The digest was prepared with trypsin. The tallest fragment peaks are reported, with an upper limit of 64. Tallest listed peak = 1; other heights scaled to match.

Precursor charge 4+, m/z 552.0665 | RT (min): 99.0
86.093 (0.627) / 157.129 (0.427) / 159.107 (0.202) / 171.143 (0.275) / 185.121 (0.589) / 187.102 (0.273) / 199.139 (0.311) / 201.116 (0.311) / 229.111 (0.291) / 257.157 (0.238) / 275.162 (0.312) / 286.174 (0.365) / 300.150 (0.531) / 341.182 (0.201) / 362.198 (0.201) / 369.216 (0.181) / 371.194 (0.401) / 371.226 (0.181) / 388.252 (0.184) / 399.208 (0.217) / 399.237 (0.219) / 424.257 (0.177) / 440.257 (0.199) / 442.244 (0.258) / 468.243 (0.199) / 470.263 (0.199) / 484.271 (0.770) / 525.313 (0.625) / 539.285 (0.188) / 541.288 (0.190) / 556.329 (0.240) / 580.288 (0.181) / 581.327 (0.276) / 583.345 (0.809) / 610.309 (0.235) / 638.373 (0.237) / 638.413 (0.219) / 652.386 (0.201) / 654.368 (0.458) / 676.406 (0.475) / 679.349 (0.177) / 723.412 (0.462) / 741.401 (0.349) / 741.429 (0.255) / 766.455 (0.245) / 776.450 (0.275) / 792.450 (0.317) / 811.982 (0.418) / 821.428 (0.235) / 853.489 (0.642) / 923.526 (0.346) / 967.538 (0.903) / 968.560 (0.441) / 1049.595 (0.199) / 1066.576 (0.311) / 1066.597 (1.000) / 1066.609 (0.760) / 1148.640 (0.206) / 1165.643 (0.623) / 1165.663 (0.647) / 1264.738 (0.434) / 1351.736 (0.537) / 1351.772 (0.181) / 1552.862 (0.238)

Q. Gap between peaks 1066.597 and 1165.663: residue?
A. The gap comes to 99.066. The residue that fits is valine (V), residue mass 99.068.

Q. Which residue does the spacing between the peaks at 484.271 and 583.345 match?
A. Observed 99.074, residue mass 99.068, matched to valine (V).

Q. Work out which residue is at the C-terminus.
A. Lysine, written K.

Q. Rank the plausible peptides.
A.
* ALADLVASISVVVNSQIHIQK [99%]

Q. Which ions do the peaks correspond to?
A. {"388.252": "y3", "525.313": "y4", "766.455": "y6", "853.489": "y7", "967.538": "y8", "1066.597": "y9", "1165.663": "y10", "1264.738": "y11", "1351.772": "y12", "776.450": "y14++", "371.194": "b4", "484.271": "b5", "583.345": "b6", "741.401": "b8", "371.226": "y3-NH3", "1148.640": "y10-NH3", "723.412": "b8-H2O", "923.526": "b10-H2O", "286.174": "internal SVV"}

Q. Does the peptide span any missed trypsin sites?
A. No.

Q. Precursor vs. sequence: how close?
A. Referenced to the computed m/z of 552.0705, the error is -7.2 ppm.